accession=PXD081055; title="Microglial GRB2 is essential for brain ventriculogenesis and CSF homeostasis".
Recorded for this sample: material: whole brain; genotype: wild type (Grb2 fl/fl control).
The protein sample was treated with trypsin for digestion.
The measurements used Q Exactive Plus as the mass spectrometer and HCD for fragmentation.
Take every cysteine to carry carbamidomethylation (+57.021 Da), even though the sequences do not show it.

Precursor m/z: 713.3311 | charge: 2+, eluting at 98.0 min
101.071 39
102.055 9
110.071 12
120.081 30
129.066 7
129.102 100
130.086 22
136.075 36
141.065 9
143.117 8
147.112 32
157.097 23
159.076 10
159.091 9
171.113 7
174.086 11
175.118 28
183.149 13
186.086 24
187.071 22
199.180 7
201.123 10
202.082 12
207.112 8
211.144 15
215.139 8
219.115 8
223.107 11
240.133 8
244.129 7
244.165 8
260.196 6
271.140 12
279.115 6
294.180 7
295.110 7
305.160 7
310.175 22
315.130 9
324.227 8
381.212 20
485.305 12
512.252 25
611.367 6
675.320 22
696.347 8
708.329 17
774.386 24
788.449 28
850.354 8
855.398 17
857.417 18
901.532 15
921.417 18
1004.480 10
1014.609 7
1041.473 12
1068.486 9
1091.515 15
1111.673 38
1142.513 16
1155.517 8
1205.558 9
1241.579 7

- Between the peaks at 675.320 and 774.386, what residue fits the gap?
  Observed 99.066, residue mass 99.068, matched to valine (V).

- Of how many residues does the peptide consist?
  12 residues.

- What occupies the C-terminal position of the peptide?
  Lysine, written K.

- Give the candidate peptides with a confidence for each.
  GVNSFM[Oxidation]VYMAYK
Probability correct: 0.99
Could also be: n/a

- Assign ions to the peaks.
  m/z 120.081: F immonium
m/z 129.102: a2
m/z 130.086: y1-NH3
m/z 136.075: Y immonium
m/z 147.112: y1
m/z 157.097: b2
m/z 271.140: b3
m/z 310.175: y2
m/z 381.212: y3
m/z 512.252: y4
m/z 675.320: y5
m/z 774.386: y6
m/z 857.417: y7-CH4SO
m/z 921.417: y7
m/z 1068.486: y8
m/z 1091.515: y9-CH4SO
m/z 1155.517: y9
m/z 1205.558: y10-CH4SO

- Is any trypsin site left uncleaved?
  It has none.